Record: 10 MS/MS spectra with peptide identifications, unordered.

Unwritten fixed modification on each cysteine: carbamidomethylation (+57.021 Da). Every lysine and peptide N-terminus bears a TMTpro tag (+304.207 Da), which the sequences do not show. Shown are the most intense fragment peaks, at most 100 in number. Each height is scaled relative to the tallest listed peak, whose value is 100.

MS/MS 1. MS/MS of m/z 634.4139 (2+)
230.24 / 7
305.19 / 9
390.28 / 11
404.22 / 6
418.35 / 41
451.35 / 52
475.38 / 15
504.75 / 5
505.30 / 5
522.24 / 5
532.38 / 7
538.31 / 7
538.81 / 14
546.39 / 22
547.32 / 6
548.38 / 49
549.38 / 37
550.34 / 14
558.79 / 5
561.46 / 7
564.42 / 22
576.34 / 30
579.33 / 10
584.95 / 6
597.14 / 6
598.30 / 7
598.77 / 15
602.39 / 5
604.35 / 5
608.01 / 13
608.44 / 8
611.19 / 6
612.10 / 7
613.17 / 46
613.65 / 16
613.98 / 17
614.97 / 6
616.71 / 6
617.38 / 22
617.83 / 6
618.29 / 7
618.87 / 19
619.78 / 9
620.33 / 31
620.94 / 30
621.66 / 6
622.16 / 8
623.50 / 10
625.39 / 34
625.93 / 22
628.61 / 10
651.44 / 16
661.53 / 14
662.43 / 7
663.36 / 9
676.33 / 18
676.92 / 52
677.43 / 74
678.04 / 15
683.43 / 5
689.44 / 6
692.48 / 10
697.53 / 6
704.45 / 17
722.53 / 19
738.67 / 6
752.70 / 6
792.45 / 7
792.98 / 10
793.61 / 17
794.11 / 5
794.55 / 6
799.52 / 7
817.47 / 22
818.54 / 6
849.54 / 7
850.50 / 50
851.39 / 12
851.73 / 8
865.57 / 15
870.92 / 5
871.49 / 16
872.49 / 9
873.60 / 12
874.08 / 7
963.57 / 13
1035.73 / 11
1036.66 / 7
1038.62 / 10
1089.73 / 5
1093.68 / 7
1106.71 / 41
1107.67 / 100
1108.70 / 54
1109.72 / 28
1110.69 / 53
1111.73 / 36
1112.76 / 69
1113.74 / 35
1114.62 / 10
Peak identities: 451.35 y1 +K, 564.42 y2 +L, 651.44 y3 +S, 722.53 y4 +A, 793.61 y5 +A, 850.50 y6 +G, 418.35 b1 +L, 475.38 b2 +G, 546.39 b3 +A, 617.38 b4 +A, 704.45 b5 +S, 817.47 b6 +L, 799.52 b6-H2O, 390.28 a1, 625.39 parent-H2O++, 818.54 b6 13C, 851.39 y6 13C
Best match: LGAASLK
ID confidence: secure, 99%
Modifications: only the fixed ones
Error: -1.9 ppm
Share of listed intensity explained: 22%
Cleavages seen: 6 of 6
Order not shown by the fragments: none

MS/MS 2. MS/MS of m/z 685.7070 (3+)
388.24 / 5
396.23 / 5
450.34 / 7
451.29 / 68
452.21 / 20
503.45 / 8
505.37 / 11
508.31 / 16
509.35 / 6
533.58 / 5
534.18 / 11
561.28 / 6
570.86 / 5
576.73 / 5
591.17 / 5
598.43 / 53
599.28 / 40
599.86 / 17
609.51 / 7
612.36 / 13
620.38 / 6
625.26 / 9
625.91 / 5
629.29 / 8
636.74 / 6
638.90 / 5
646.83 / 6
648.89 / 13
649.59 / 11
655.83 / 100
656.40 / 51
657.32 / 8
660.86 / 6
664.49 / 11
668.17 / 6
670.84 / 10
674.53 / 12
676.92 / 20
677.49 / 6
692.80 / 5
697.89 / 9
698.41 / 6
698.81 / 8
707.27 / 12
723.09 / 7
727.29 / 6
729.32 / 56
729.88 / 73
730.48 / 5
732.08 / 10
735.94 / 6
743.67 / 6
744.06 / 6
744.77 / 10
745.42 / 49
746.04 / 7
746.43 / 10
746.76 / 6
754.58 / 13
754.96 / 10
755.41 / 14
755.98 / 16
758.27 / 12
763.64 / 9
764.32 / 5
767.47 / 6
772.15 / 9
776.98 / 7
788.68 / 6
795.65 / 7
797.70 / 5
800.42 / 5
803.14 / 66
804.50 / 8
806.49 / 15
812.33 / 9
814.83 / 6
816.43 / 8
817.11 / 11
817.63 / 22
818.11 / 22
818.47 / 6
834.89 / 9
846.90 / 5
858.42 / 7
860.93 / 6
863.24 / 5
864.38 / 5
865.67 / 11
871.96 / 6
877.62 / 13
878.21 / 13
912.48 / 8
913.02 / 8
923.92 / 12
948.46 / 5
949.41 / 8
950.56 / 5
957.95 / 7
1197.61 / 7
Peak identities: 451.29 y1 +K, 598.43 y2 +F, 745.42 y3 +F, 858.42 y4 +I, 625.26 y7++ +PYM, 806.49 b5, 534.18 b7++ +PY, 1197.61 b8 +M, 655.83 b9++ +I, 729.32 b10++ +F, 803.14 b11++ +F
Best match: EDGVTPYMIFFK
ID confidence: secure, 99%
Modifications: only the fixed ones
Error: -2.5 ppm
Share of listed intensity explained: 33%
Cleavages seen: 6 of 11
Order not shown by the fragments: E1-T5, P6-Y7

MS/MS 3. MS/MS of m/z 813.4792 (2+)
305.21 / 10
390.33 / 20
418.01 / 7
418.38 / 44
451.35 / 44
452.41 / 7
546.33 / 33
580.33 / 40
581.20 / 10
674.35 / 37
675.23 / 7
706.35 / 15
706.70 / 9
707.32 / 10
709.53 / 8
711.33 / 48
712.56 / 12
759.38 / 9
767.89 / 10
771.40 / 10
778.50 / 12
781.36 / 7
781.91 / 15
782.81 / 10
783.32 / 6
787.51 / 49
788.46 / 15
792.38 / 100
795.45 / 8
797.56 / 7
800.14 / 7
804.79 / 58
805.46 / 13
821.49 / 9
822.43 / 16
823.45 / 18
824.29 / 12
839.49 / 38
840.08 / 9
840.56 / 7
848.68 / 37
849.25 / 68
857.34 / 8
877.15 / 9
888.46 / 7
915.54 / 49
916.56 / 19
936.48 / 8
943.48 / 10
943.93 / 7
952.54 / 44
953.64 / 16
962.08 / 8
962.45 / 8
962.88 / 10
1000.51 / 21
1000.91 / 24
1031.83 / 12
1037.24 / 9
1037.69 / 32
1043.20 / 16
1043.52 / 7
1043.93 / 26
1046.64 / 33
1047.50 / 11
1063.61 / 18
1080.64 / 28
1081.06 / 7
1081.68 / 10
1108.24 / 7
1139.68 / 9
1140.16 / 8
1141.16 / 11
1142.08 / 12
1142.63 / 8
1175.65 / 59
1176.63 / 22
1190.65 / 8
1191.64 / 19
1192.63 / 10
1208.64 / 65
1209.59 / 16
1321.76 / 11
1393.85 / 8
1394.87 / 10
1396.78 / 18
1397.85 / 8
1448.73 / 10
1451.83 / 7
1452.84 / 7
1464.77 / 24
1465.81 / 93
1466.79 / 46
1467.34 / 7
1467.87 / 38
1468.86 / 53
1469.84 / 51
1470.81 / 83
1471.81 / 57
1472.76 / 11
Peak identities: 451.35 y1 +K, 580.33 y2 +E, 711.33 y3 +M, 839.49 y4 +Q, 952.54 y5 +L, 1080.64 y6 +Q, 1208.64 y7 +Q, 418.38 b1 +L, 546.33 b2 +Q, 674.35 b3 +Q, 787.51 b4 +L, 915.54 b5 +Q, 1046.64 b6 +M, 1175.65 b7 +E, 821.49 y4-H2O, 822.43 y4-NH3, 1063.61 y6-NH3, 1190.65 y7-H2O, 1191.64 y7-NH3, 390.33 a1, 804.79 parent-H2O++, 452.41 y1 13C, 581.20 y2 13C, 675.23 b3 13C, 788.46 b4 13C, 916.56 b5 13C, 953.64 y5 13C, 1047.50 b6 13C, 1176.63 b7 13C, 1192.63 y7-NH3 13C, 1209.59 y7 13C
Best match: LQQLQMEK
ID confidence: secure, 99%
Modifications: only the fixed ones
Error: -1.8 ppm
Share of listed intensity explained: 41%
Cleavages seen: 7 of 7
Order not shown by the fragments: none

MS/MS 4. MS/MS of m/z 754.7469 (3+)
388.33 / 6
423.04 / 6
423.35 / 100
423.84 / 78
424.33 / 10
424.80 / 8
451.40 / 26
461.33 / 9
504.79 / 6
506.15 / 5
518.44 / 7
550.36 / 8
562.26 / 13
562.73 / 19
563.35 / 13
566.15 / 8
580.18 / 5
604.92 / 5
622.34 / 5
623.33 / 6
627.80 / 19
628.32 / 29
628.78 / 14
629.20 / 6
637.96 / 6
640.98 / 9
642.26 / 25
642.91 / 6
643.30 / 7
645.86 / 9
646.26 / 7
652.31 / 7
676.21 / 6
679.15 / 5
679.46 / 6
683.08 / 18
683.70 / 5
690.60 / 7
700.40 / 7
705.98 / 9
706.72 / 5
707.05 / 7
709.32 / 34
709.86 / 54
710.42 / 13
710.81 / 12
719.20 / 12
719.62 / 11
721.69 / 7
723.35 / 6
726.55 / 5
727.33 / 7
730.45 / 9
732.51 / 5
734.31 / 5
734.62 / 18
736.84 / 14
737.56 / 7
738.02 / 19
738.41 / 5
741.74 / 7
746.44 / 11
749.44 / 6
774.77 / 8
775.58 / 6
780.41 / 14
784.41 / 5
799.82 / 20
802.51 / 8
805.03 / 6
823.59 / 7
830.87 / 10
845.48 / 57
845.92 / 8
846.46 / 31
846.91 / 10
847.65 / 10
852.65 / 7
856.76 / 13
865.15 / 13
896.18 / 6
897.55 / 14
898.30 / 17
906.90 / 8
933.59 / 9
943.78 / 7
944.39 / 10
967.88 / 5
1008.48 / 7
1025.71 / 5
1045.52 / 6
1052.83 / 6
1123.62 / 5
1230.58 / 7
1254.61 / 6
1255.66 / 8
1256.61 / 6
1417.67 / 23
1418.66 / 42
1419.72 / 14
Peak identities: 451.40 y1 +K, 550.36 y2 +V, 845.48 y5 +PPT, 423.35 y5++, 1008.48 y6 +Y, 898.30 y13++, 1123.62 b7, 562.73 b7++, 1254.61 b8 +M, 628.32 b8++, 1417.67 b9 +Y, 856.76 b12++ +PPT, 730.45 y4-H2O, 709.32 b3 or b9++
Best match: YQIIDGEMYPPTVK
ID confidence: secure, 99%
Modifications: only the fixed ones
Error: -3.3 ppm
Share of listed intensity explained: 28%
Cleavages seen: 6 of 13
Order not shown by the fragments: Q2-E7, P10-T12

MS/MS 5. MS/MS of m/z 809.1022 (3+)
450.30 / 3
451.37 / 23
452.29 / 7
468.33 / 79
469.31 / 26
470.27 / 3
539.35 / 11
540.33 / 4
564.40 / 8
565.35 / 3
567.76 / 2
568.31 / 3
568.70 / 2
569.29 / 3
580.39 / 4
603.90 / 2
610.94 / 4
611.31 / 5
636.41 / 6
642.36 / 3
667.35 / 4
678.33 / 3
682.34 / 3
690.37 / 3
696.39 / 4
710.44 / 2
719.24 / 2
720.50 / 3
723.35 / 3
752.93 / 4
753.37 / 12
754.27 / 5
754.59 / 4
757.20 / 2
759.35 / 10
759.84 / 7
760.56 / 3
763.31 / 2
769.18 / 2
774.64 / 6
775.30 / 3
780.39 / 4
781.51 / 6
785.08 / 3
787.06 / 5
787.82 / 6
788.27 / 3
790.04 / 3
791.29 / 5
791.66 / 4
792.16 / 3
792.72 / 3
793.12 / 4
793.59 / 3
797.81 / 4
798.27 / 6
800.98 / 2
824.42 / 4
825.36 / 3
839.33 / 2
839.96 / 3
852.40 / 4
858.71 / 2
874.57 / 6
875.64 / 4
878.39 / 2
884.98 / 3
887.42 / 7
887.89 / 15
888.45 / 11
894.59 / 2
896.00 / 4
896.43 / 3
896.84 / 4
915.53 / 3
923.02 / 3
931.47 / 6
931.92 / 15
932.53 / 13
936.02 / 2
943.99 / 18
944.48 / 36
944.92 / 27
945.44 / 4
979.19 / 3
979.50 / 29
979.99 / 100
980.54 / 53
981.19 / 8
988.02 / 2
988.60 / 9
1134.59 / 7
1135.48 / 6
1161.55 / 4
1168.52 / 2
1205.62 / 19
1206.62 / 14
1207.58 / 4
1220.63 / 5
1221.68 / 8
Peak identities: 468.33 y4, 539.35 y5 +A, 723.35 y7 +AL, 1220.63 y12, 874.57 b5, 1134.59 b7 +ME, 1205.62 b8 +A, 887.89 b14++, 944.48 b15++ +L, 979.99 b16++ +A, 451.37 y4-NH3, 888.45 y17-H2O++, 452.29 y4-NH3 13C, 469.31 y4 13C, 540.33 y5 13C, 875.64 b5 13C, 1135.48 b7 13C, 1206.62 b8 13C
Best match: LVDELMEAPGDVEALAPPVR
ID confidence: probable, 90%
Modifications: only the fixed ones
Error: -1.9 ppm
Share of listed intensity explained: 45%
Cleavages seen: 7 of 19
Order not shown by the fragments: L1-L5, M6-E7, P9-E13, P17-R20

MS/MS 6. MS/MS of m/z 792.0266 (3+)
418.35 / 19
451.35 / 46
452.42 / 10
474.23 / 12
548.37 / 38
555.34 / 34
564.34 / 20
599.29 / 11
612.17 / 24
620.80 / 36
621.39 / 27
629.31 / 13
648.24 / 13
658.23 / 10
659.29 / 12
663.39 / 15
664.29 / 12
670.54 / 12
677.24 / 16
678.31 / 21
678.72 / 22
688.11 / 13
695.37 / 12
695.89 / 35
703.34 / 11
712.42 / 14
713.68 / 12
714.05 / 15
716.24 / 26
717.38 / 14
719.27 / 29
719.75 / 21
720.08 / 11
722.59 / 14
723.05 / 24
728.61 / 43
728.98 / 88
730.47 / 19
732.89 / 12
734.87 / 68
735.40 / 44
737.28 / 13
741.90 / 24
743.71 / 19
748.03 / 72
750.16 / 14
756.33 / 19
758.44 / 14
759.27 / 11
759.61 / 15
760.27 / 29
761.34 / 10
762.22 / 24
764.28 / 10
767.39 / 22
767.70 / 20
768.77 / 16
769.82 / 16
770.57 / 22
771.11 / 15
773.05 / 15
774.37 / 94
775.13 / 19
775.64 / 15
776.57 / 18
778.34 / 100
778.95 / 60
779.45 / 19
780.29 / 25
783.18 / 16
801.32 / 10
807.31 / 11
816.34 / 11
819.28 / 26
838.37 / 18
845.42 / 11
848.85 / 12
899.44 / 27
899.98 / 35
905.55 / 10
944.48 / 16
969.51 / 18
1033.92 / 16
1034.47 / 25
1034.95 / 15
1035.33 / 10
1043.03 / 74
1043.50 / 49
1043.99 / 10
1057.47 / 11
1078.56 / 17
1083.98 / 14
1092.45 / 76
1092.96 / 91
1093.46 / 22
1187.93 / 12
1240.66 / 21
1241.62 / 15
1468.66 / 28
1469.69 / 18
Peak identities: 648.24 y7, 762.22 y8 +N, 819.28 y9 +G, 418.35 b1 +L, 838.37 b5, 969.51 b6 +M, 1240.66 b9 +SAL, 678.31 b10++ +D, 1468.66 b11 +L, 734.87 b11++, 778.34 b12++ +S, 899.44 b15++ +GNA, 1043.03 b18++ +DDG, 1092.96 b19++ +V, 801.32 y9-H2O, 1241.62 b9 13C, 1469.69 b11 13C
Best match: LSDSMMSALDLSGNADDGVGD
ID confidence: probable, 90%
Modifications: only the fixed ones
Error: -2.4 ppm
Share of listed intensity explained: 24%
Cleavages seen: 12 of 20
Order not shown by the fragments: S2-M5, S7-L9, D16-G18, G20-D21

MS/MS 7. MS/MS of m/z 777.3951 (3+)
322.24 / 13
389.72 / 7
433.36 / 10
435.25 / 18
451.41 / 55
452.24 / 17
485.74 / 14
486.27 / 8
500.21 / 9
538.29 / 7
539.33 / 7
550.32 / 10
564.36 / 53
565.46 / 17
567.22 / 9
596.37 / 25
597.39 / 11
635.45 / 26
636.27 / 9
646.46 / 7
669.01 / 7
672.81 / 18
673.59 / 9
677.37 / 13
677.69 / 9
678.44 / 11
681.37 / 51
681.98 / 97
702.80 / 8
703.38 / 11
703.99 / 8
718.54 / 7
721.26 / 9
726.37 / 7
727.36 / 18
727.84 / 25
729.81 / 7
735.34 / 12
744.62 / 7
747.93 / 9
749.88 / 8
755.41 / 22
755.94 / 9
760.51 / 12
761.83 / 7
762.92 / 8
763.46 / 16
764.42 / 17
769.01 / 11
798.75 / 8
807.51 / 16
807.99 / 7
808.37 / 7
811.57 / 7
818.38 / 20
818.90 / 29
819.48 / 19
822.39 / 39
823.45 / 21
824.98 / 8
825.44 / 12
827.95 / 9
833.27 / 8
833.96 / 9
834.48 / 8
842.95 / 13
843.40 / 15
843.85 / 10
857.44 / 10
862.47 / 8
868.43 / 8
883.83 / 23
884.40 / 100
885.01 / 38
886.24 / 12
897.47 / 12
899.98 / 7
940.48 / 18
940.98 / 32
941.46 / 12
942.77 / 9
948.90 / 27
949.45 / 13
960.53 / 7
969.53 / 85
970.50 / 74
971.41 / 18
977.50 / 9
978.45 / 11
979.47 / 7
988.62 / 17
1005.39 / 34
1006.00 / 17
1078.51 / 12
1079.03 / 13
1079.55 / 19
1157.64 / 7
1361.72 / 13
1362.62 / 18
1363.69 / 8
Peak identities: 322.24 y2 +FR, 435.25 y3 +I, 564.36 y4 +E, 635.45 y5 +A, 763.46 y6 +Q, 862.47 y7 +V, 977.50 y8 +D, 1361.72 y11 +PWT, 681.37 y11++, 949.45 y15++, 433.36 b1 +Q, 596.37 b2 +Y, 822.39 b4 +PE, 969.53 b5 +F, 677.37 b8++ +PWT, 735.34 b9++ +D, 884.40 b12++ +VQA, 1005.39 b14++ +EI, 1079.03 b15++ +F, 960.53 y8-NH3, 565.46 y4 13C, 597.39 b2 13C, 636.27 y5 13C, 823.45 b4 13C
Best match: QYPEFPWTDVQAEIFR
ID confidence: secure, 99%
Modifications: only the fixed ones
Error: -3.0 ppm
Share of listed intensity explained: 35%
Cleavages seen: 12 of 15
Order not shown by the fragments: P3-E4, P6-T8

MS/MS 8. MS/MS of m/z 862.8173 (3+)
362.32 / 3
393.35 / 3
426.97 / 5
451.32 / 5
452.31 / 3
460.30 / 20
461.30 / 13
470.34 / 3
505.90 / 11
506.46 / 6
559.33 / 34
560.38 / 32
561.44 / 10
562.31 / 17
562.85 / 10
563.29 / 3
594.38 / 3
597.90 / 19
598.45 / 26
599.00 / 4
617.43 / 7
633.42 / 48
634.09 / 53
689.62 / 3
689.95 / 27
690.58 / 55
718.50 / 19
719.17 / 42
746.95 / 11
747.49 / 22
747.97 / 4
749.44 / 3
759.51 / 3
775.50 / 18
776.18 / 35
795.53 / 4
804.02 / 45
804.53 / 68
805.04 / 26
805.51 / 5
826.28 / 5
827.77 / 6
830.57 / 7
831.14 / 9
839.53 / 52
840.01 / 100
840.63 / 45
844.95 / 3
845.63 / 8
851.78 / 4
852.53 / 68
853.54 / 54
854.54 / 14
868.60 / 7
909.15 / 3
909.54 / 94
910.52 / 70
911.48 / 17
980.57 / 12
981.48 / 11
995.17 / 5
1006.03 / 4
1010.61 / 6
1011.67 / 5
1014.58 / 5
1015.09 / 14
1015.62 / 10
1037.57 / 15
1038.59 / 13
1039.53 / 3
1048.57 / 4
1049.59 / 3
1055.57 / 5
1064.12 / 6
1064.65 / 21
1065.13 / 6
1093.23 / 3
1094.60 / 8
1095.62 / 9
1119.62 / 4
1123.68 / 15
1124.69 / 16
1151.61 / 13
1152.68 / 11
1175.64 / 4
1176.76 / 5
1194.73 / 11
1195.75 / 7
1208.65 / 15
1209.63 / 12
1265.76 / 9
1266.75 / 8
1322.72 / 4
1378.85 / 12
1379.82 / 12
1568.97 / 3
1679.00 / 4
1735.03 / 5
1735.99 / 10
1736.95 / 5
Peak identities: 460.30 y6, 559.33 y7 +V, 852.53 y10 +PPV, 426.97 y10++, 909.54 y11 +G, 980.57 y12 +A, 1037.57 y13 +G, 1094.60 y14 +G, 1151.61 y15 +G, 1208.65 y16 +G, 362.32 b1 +G, 617.43 b4 +VVG, 868.60 b7 +PGP, 1010.61 b9 +AA, 505.90 b9++, 1123.68 b10 +I, 1194.73 b11 +A, 597.90 b11++, 1265.76 b12 +A, 633.42 b12++, 1378.85 b13 +L, 689.95 b13++, 718.50 b14++ +G, 746.95 b15++ +G, 775.50 b16++ +G, 804.02 b17++ +G, 839.53 b18++ +A, 1735.03 b19 +G, 1176.76 b11-H2O, 830.57 b18-H2O++, 910.52 y11 13C, 1152.68 y15 13C, 1195.75 b11 13C, 1209.63 y16 13C, 1266.75 b12 13C, 1379.82 b13 13C
Best match: GVVGPGPAAIAALGGGGAGPPVVGGGGGR
ID confidence: secure, 99%
Modifications: only the fixed ones
Error: -2.4 ppm
Share of listed intensity explained: 45%
Cleavages seen: 16 of 28
Order not shown by the fragments: V2-G4, P5-P7, P20-V22, G24-R29

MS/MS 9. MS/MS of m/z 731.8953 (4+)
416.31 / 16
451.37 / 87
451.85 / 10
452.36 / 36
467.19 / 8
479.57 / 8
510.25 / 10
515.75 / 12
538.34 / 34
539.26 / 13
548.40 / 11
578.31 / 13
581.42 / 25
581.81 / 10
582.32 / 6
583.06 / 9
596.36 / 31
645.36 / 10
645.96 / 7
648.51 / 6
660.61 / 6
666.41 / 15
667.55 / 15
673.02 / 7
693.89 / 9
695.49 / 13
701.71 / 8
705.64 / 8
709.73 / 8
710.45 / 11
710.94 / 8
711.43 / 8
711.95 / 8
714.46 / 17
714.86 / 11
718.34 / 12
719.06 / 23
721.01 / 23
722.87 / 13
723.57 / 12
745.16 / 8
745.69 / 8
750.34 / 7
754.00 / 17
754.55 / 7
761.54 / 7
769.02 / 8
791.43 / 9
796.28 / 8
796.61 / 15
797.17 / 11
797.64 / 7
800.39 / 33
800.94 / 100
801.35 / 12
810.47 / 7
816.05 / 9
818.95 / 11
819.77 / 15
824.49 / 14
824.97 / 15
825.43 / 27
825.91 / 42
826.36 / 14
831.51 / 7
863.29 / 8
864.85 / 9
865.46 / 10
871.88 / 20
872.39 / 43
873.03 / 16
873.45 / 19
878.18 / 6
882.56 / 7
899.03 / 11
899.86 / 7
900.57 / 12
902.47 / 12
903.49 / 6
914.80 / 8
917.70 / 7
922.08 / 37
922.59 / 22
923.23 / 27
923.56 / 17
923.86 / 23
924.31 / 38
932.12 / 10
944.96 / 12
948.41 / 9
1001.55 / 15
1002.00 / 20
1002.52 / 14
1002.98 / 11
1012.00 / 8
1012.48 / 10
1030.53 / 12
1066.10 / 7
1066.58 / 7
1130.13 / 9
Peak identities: 451.37 y1 +K, 538.34 y2 +S, 666.41 y3 +Q, 754.00 y10++, 882.56 y12++ +QE, 1012.00 y14++ +QM, 718.34 b4, 831.51 b5 +L, 902.47 b6 +A, 1030.53 b7 +Q, 824.49 b12++, 944.96 b14++ +LQ, 1001.55 b15++ +L, 1066.10 b16++ +E, 1130.13 b17++ +Q, 648.51 y3-H2O, 539.26 y2 13C, 903.49 b6 13C
Best match: DALNLAQMQEQTLQLEQQSK
ID confidence: secure, 99%
Modifications: only the fixed ones
Error: -1.7 ppm
Share of listed intensity explained: 19%
Cleavages seen: 13 of 19
Order not shown by the fragments: D1-N4, Q9-E10, Q11-T12, L13-Q14

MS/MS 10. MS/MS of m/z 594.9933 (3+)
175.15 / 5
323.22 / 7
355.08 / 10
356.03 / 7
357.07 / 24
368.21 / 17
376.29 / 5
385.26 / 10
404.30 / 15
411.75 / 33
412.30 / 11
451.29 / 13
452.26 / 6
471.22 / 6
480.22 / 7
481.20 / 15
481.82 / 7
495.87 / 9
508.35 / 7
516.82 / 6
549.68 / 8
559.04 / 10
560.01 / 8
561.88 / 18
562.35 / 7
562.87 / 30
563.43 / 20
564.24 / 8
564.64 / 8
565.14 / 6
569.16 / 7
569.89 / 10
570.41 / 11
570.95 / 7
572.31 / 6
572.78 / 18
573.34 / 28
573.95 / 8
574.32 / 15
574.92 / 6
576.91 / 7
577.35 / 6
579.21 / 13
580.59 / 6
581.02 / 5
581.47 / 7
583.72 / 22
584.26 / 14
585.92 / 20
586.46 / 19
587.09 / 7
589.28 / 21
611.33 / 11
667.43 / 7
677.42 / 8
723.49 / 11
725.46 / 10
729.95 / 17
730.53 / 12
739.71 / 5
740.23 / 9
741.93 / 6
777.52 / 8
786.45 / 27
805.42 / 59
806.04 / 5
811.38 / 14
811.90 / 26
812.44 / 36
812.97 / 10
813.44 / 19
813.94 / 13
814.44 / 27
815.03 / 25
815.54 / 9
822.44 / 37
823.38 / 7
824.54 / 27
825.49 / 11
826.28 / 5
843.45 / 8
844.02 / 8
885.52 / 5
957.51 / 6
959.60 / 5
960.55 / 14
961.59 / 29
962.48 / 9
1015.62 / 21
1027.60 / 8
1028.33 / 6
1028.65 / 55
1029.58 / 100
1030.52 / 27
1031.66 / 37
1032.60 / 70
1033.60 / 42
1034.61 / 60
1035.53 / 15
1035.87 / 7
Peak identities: 451.29 y1 +K, 611.33 y2 +C, 822.44 y4 +PN, 411.75 y4++, 959.60 y5 +H, 480.22 y5++, 824.54 b4, 961.59 b5 +H, 481.20 b5++, 725.46 y3 or b3, 589.28 parent-H2O+++, 452.26 y1 13C, 823.38 y4 13C, 825.49 b4 13C, 962.48 b5 13C
Best match: CLFVHPNCK
ID confidence: probable, 90%
Modifications: only the fixed ones
Error: +0.8 ppm
Share of listed intensity explained: 15%
Cleavages seen: 4 of 8
Order not shown by the fragments: C1-V4, P6-N7

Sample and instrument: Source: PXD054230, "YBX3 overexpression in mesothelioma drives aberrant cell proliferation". This one is from Homo sapiens. The study examines changes in RNA-binding proteins in malignant pleural mesothelioma using orthogonal organic phase separation (OOPS). Interfaces (RNA-bound proteins) and inputs (total proteome) of three patient-derived mesothelioma cell lines and healthy primary control cells grown under standard conditions were TMT-multiplexed and analysed, with each deposited result covering all cell lines. Recorded for this sample: material: cultured cells; mixed conditions: mesothelioma patient-derived cell lines 7T, 8T, 13T and healthy primary control cells. Protein digestion was performed with trypsin. Instrument: Orbitrap Fusion Lumos (fragmentation by CID). Fragment tolerance: 0.5 m/z.